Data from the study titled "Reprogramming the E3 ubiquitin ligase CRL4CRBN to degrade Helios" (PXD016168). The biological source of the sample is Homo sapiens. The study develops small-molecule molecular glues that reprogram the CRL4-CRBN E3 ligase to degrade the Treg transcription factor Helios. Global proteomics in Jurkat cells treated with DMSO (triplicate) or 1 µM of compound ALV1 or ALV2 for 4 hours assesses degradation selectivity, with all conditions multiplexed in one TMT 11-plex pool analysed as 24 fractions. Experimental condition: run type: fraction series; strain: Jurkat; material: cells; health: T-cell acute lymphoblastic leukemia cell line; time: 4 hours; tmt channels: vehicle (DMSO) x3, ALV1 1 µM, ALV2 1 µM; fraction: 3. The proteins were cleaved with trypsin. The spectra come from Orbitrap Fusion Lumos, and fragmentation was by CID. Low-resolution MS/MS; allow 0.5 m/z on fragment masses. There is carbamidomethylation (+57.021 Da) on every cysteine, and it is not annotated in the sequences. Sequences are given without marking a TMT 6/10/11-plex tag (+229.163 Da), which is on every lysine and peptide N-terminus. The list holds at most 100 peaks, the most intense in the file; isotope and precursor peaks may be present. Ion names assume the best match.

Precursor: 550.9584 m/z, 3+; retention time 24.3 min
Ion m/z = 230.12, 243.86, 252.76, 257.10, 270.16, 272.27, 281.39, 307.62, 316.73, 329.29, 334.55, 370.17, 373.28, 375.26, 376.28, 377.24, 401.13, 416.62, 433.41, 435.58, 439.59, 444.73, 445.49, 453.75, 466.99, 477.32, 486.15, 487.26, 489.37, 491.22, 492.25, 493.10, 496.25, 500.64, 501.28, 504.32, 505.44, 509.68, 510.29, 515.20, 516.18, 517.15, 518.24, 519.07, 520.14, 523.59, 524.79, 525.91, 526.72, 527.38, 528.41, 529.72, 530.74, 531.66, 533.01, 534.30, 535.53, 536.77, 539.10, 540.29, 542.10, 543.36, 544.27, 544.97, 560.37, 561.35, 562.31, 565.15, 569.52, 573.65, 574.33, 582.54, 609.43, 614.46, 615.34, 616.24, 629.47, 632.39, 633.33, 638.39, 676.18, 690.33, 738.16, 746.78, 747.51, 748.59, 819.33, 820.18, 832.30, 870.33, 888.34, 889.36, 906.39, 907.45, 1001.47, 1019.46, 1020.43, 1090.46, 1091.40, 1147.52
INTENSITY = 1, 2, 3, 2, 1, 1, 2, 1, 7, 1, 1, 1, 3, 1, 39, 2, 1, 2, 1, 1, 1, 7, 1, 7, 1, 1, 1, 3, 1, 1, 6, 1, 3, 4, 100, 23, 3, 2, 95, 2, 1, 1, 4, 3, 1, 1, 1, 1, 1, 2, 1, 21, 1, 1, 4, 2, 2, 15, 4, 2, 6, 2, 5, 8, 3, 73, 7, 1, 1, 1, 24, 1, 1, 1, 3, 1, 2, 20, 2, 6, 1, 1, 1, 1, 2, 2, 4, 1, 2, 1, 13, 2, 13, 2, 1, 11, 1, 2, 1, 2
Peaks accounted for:
376.28 → y1 +K
504.32 → y2 +Q
252.76 → y2^2
561.35 → y3 +G
632.39 → y4 +A
316.73 → y4^2
373.28 → y5^2 +L
819.33 → b5
906.39 → b6 +S
453.75 → b6^2
1019.46 → b7 +L
510.29 → b7^2
1090.46 → b8 +A
1147.52 → b9 +G
574.33 → b9^2
638.39 → b10^2 +Q
487.26 → y2-17
615.34 → y4-17
888.34 → b6-18
444.73 → b6-18^2
501.28 → b7-18^2
629.47 → b10-18^2
536.77 → b8-18^2 or y8-18^2
544.97 → prec-18^3
377.24 → y1 iso1
505.44 → y2 iso1
562.31 → y3 iso1
616.24 → y4-17 iso1
633.33 → y4 iso1
820.18 → b5 iso1
889.36 → b6-18 iso1
907.45 → b6 iso1
1020.43 → b7 iso1
1091.40 → b8 iso1
Sequence: SEDEESLAGQK
Match confidence: 99%
Modifications: only the fixed ones
Calculated mass: 1649.8514 Da
Precursor mass error: +1.2 ppm
Intensity explained: 80%
From protein: Microspherule protein 1 (MCRS1, Q96EZ8)
Observed mass: 1649.853 Da
Order not shown by the fragments: S1-E5